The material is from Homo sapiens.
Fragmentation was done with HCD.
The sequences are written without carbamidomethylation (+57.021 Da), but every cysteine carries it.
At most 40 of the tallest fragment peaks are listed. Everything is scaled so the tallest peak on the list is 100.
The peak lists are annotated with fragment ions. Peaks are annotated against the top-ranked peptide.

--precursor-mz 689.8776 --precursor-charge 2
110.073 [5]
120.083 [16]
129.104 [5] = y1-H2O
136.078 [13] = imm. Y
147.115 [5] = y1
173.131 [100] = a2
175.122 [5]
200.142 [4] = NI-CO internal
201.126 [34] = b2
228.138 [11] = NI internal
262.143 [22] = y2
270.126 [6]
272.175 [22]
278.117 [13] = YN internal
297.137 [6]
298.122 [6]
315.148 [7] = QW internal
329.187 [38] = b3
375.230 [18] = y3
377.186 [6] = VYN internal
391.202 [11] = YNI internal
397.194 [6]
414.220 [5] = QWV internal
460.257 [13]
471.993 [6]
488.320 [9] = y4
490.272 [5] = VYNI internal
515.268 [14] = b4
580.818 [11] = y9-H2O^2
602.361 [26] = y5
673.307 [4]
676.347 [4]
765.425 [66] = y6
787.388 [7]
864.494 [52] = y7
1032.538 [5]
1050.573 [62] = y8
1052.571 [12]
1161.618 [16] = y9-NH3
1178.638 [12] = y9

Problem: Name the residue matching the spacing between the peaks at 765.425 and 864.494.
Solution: The observed gap, 99.069, agrees with the residue mass of valine (V), 99.068.

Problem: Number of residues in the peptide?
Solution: 11 residues long.

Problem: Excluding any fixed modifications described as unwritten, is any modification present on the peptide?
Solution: No, there is none to report.

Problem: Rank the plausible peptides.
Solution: SIQWVYNILDK (confident)